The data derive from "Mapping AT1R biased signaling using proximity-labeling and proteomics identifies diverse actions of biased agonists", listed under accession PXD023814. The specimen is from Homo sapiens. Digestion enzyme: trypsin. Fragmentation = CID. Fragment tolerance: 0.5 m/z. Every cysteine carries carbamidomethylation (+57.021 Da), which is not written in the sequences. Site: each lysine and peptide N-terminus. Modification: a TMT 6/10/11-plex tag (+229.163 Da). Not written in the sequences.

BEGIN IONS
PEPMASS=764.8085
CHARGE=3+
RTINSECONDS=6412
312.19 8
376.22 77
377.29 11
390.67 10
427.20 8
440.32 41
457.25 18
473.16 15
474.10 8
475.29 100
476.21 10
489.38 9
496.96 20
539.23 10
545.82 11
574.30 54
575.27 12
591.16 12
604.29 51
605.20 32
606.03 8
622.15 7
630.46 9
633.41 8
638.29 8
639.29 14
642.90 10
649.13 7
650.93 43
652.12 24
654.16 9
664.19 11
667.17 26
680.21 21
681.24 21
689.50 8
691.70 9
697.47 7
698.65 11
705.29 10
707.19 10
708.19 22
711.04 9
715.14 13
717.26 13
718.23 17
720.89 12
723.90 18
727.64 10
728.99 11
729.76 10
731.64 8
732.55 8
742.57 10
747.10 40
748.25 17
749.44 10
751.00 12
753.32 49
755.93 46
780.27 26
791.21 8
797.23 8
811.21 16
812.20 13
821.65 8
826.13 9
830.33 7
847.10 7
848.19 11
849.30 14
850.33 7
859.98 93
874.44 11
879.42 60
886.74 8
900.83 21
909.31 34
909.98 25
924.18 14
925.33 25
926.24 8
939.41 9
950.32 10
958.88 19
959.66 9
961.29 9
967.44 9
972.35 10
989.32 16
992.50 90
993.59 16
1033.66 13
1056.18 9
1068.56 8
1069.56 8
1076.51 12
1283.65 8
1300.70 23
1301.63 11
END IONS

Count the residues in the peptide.
16 residues.

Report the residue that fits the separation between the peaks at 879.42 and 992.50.
The interval measures 113.08 and matches leucine or isoleucine (L/I), residue mass 113.08.

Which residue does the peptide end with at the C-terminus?
Lysine (K)

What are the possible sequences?
  NIPIIVLPLTDNWVVK, probability 0.99

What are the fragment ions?
376.22 y(1) | 377.29 y(1)+i | 440.32 b(6)(2+) or b(2)-NH3 | 457.25 b(2) or y(2)-H2O | 475.29 y(2) | 476.21 y(2)+i | 545.82 y(7)(2+) or b(8)(2+) | 574.30 y(3) | 575.27 y(3)+i | 650.93 y(9)(2+) | 667.17 b(4) | 780.27 b(5) | 859.98 b(13)(2+) | 874.44 y(5) | 879.42 b(6) | 909.31 b(14)(2+) | 958.88 b(15)(2+) | 989.32 y(6) | 992.50 b(7) | 993.59 b(7)+i | 1283.65 y(9)-NH3 | 1300.70 y(9) | 1301.63 y(9)+i

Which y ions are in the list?
y1, y2, y3, y5, y6 and y9.

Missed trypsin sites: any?
No missed cleavages.

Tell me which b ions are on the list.
b4, b5, b6, b7, b13, b14 and b15.